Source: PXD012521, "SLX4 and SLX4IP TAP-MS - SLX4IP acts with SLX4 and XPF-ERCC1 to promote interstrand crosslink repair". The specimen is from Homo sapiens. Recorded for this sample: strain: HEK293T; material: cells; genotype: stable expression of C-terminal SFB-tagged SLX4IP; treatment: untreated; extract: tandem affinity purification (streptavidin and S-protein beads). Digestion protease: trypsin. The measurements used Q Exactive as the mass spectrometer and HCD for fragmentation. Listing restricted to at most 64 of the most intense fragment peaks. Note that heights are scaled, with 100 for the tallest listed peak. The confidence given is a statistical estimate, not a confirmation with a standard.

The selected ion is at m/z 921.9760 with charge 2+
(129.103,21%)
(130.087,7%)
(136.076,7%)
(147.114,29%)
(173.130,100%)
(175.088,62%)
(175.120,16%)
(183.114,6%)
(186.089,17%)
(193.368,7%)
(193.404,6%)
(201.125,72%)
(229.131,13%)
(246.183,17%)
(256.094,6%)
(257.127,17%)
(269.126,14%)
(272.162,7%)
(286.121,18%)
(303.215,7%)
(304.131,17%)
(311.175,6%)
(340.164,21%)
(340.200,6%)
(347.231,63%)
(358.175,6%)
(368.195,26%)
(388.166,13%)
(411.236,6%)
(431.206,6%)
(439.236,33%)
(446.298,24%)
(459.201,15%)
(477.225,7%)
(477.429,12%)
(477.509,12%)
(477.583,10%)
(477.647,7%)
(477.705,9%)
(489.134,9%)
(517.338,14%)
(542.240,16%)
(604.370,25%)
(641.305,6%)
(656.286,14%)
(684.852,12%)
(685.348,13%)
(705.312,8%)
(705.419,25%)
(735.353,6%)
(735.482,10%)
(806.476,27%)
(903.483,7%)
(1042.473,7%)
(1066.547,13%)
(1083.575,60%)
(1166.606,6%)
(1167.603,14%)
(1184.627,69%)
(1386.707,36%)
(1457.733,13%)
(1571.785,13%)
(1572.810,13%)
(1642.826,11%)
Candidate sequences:
1) TVAGGAW[Oxidation]TYNTTSAVTVK (prob. 0.90)
Modifications: oxidation on W7
Formula: C81H127N21O28
Calculated monoisotopic mass: 1841.9159 Da
Precursor mass error: +11.7 ppm
Bonds covered: 13 of 17
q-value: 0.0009
Source protein: Large ribosomal subunit protein eL43 (RPL37A, P61513)
Residues the ladder does not order: T1-V2, Y9-T11
Ion assignments: 147.114 y1; 246.183 y2; 347.231 y3; 446.298 y4; 517.338 y5; 604.370 y6; 705.419 y7; 1083.575 y10; 1184.627 y11; 1386.707 y12; 1457.733 y13; 1571.785 y15; 1642.826 y16; 201.125 b2; 272.162 b3; 129.103 y1-H2O; 130.087 y1-NH3; 903.483 y9-NH3; 1066.547 y10-NH3; 1166.606 y11-H2O; 1167.603 y11-NH3; 684.852 y12-H2O²⁺; 183.114 b2-H2O; 311.175 b4-H2O; 368.195 b5-H2O; 439.236 b6-H2O; 641.305 b7-H2O; 173.130 a2; 186.089 internal AGG; 257.127 internal AGGA; 286.121 internal W[Oxidation]T-H2O; 304.131 internal W[Oxidation]T; 388.166 internal GGAW[Oxidation]; 136.076 Y immonium; 685.348 y12-H2O²⁺+i